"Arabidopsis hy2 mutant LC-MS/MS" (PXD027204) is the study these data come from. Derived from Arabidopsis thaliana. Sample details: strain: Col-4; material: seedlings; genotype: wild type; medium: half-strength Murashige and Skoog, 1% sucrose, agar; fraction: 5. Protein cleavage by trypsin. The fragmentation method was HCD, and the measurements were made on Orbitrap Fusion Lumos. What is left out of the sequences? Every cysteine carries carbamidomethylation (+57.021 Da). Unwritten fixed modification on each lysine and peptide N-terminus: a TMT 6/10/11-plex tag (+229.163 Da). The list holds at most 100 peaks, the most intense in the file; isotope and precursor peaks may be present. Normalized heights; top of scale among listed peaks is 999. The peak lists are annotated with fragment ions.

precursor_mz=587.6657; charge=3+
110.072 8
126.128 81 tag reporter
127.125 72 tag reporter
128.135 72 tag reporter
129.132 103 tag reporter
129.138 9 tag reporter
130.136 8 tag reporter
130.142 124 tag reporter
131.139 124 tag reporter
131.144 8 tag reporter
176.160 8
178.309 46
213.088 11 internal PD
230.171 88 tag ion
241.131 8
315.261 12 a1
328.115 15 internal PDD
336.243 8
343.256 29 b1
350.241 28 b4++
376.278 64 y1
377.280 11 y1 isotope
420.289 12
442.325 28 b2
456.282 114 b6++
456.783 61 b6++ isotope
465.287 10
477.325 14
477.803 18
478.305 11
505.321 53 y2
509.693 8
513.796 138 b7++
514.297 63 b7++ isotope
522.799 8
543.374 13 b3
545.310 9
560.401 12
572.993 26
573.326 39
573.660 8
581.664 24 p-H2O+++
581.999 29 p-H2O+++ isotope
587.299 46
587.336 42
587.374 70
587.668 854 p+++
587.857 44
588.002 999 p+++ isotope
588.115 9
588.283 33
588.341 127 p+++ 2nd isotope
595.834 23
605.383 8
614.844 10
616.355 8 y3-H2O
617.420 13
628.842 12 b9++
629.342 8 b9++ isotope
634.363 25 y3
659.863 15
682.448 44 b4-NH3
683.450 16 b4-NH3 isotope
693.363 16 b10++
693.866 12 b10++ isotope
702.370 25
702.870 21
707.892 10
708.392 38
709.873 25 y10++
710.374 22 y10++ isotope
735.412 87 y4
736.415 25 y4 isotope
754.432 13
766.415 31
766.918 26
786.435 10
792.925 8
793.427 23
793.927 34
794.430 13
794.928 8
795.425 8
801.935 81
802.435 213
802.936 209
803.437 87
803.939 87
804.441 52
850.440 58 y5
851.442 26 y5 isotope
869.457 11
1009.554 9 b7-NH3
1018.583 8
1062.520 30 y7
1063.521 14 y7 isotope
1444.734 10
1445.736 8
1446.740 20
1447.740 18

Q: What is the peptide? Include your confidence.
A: LVTRPDDTEEK [0.99]